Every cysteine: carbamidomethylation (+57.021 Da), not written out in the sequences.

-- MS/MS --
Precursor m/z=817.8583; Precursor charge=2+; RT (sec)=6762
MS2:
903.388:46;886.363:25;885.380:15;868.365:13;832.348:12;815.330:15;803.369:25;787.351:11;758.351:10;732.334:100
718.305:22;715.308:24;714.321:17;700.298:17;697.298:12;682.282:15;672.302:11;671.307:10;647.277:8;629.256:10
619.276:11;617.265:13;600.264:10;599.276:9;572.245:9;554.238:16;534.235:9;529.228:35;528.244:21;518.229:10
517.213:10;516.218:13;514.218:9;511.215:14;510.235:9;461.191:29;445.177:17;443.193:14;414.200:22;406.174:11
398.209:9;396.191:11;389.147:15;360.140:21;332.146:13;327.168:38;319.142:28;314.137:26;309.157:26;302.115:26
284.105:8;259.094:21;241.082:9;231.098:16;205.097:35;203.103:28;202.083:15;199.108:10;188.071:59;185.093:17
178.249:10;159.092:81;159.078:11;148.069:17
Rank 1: TTEEWANAPTQSNW, 0.99
Formula: C71H99N19O26
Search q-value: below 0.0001
Source protein: Small ribosomal subunit protein uS2 (rps-0, P46769)
Residues: 263-276
Species: Caenorhabditis elegans
Observed mass: 1633.702 Da
Residues the ladder does not order: P9-T10
Fragment annotation: {"159.09": "W immonium", "185.09": "b2-H2O", "199.11": "internal PT", "202.08": "internal SN", "203.10": "b2", "205.10": "y1", "231.10": "internal TE", "241.08": "internal EE-H2O", "259.09": "internal EE", "302.12": "y2-NH3", "309.16": "internal PTQ-H2O", "314.14": "b3-H2O", "319.14": "y2", "327.17": "internal PTQ", "332.15": "b3", "360.14": "internal TEE", "389.15": "y3-NH3", "406.17": "y3", "414.20": "internal PTQS", "445.18": "internal EEW", "461.19": "b4", "516.22": "y4-H2O", "517.21": "y4-NH3", "528.24": "internal PTQSN", "534.24": "y4", "617.27": "y5-H2O", "619.28": "a5", "629.26": "b5-H2O", "647.28": "b5", "700.30": "b6-H2O", "714.32": "y6-H2O", "715.31": "y6-NH3", "718.31": "b6", "732.33": "y6", "803.37": "y7", "815.33": "b7-NH3", "832.35": "b7", "885.38": "b8-H2O", "886.36": "b8-NH3", "903.39": "b8"}

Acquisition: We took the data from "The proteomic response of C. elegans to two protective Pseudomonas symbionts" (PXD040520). Sampled organism(s): Caenorhabditis elegans. The study asks how two protective Pseudomonas isolates from the natural C. elegans microbiota change the host proteome. Wild-type worms were raised on peptone-free medium plates with lawns of P. lurida MYb11, P. fluorescens MYb115 or the control E. coli OP50, and were harvested as young adults, with four biological replicates per diet. Recorded for this sample: material: whole body; genotype: wild type; treatment: Escherichia coli OP50 (control); time: 12 h post L4 (young adult); medium: peptone-free medium plates. Proteolysis: trypsin. Instrument: Orbitrap Fusion Lumos; fragmentation: HCD.